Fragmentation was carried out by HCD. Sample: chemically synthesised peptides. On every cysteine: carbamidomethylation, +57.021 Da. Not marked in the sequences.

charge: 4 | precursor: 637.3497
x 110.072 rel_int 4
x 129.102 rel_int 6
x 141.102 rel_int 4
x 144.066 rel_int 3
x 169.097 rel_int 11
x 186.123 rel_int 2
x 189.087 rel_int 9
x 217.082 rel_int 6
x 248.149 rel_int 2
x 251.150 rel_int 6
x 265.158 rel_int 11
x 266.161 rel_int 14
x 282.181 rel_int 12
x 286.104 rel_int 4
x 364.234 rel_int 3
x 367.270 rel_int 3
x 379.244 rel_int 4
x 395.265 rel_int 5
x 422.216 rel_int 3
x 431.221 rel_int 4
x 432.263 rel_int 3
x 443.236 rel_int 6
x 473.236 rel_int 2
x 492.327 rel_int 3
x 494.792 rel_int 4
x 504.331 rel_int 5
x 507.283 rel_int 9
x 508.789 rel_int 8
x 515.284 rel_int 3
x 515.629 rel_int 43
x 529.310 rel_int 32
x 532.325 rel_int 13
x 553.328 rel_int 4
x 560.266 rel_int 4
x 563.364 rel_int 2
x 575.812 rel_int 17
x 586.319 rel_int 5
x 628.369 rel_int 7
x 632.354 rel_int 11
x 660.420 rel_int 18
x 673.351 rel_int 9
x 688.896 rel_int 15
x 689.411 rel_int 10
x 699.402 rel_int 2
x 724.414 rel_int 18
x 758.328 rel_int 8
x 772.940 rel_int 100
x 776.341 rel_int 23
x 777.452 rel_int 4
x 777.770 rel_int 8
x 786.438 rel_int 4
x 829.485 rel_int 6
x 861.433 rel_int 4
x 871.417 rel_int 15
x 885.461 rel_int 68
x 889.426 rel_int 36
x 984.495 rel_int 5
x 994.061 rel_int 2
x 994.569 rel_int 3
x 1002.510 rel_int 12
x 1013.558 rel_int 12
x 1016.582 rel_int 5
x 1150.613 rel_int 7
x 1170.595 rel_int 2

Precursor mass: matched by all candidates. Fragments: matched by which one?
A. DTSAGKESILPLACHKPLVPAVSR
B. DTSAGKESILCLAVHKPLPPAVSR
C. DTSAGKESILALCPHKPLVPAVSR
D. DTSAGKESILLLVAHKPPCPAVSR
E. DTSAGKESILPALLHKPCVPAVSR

E. Totals of matched b and y ions: 18 for A, 15 for B, 16 for C, 15 for D and 22 for E.

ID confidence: high
Assigned peaks: 110.07 is H immonium, 141.10 is internal PA-CO, 169.10 is internal PA, 186.12 is internal GK, 189.09 is a2, 217.08 is b2, 251.15 is internal LH, 265.16 is y5^2+, 266.16 is internal HK, 282.18 is internal LPA, 286.10 is b3-H2O, 364.23 is internal LLH, 379.24 is internal LHK, 395.27 is internal ILPA, 443.24 is y8^2+, 492.33 is internal LLHK, 507.28 is y9^2+, 515.63 is y14^3+, 529.31 is y5, 532.33 is internal PALLH, 553.33 is y15^3+, 560.27 is b6, 575.81 is y10^2+, 632.35 is y11^2+, 660.42 is internal PALLHK, 688.90 is y12^2+, 724.41 is y13^2+, 758.33 is b8-H2O, 772.94 is y14^2+, 776.34 is b8, 829.49 is y15^2+, 861.43 is a9, 871.42 is b9-H2O, 885.46 is y8, 889.43 is b9, 984.50 is b10-H2O, 994.06 is y18^2+, 994.57 is y18^2+ iso1, 1002.51 is b10, 1013.56 is y9, 1150.61 is y10, 1170.60 is b12